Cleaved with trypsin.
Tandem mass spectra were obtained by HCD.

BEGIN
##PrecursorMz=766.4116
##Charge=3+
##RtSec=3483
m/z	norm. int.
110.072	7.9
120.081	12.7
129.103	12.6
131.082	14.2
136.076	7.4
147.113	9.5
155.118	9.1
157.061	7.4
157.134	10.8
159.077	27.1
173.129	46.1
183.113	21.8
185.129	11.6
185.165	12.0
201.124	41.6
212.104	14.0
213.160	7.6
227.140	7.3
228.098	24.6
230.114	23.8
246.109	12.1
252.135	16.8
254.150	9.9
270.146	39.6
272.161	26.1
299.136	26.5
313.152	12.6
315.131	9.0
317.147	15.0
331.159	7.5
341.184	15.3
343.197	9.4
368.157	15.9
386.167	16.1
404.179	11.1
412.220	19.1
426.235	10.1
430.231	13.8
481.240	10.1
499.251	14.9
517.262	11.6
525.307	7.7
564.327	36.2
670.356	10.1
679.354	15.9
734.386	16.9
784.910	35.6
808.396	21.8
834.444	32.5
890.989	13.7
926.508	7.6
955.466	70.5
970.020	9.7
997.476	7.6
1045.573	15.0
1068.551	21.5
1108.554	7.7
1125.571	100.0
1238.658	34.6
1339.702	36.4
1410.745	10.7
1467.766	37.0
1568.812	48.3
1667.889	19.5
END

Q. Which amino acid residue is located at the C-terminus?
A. Lysine, K.

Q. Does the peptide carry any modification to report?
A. No, there is none to report.

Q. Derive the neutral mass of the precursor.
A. 2296.213 Da, where the mass equals 3 times (m/z − 1.00728).

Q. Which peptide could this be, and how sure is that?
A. LSSASAIVTGATLGIFEDNRFK (very high)

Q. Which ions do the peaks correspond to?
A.
120.08 → F immonium
129.10 → y1-H2O
131.08 → int SA-CO
147.11 → y1
157.13 → int AI-CO
159.08 → int SA
173.13 → a2
183.11 → b2-H2O
185.13 → int AI
185.17 → int IV-CO
201.12 → b2
212.10 → int ASA-H2O
213.16 → int IV
228.10 → int SSA-H2O
230.11 → int ASA
246.11 → int SSA
254.15 → int SAI-H2O
270.15 → b3-H2O
272.16 → int SAI
317.15 → int SASA
341.18 → b4-H2O
343.20 → int ASAI
499.25 → b6-H2O
517.26 → b6
564.33 → y4
670.36 → y11 2+
679.35 → y5
734.39 → y13 2+
784.91 → y14 2+
808.40 → y6
834.44 → y15 2+
890.99 → y16 2+
926.51 → y17 2+
955.47 → y7
970.02 → y18 2+
1068.55 → y8
1108.55 → y9-NH3
1125.57 → y9
1238.66 → y10
1339.70 → y11
1410.75 → y12
1467.77 → y13
1568.81 → y14
1667.89 → y15

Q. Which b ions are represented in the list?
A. b2 and b6.

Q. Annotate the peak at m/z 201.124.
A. The ion b2 gives the peak at m/z 201.124; it corresponds to the first 2 residues (LS), charge 1+.